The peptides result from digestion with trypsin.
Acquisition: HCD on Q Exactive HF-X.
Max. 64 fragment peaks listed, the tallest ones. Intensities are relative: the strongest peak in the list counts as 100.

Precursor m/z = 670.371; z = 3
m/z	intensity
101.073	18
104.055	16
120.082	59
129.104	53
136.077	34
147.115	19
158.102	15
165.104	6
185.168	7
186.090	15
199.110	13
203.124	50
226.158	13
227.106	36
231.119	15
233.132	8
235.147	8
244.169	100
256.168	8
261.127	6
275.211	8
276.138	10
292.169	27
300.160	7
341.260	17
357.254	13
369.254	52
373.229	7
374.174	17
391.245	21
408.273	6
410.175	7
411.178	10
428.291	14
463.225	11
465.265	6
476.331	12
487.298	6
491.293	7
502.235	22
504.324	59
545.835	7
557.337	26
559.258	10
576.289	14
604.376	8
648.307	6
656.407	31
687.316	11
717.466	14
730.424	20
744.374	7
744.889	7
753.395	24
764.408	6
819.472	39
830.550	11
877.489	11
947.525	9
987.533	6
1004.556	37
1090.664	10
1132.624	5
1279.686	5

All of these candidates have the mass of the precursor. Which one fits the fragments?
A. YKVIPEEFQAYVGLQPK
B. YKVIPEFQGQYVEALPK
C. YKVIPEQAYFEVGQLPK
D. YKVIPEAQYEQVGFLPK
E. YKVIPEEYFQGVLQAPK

Candidate B. Series b and y, matched ions: 7 for A, 15 for B, 9 for C, 9 for D and 8 for E.

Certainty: 99%
Interpreted peaks: y1 +K (147.115), y2 +P (244.169), y3 +L (357.254), y4 +A (428.291), y5 +E (557.337), y6 +V (656.407), y7 +Y (819.472), y8 +Q (947.525), y9 +G (1004.556), y10 +Q (1132.624), y11 +F (1279.686), y13++ +PE (753.395), b2 +YK (292.169), b4 +VI (504.324), b6 +PE (730.424), b7 +F (877.489), y1-H2O (129.104), y2-H2O (226.158), y8-H2O++ (465.265), b3-H2O (373.229), b4-NH3 (487.298), a4 (476.331), int. QG (186.090), int. PE-CO (199.110), int. PE (227.106), int. FQ (276.138), int. VEA (300.160), int. KVI (341.260), int. PEF (374.174), int. YVEA (463.225), int. PEFQ (502.235), int. PEFQG (559.258), int. PEFQGQ (687.316), immonium Q (101.073), immonium F (120.082), immonium Y (136.077)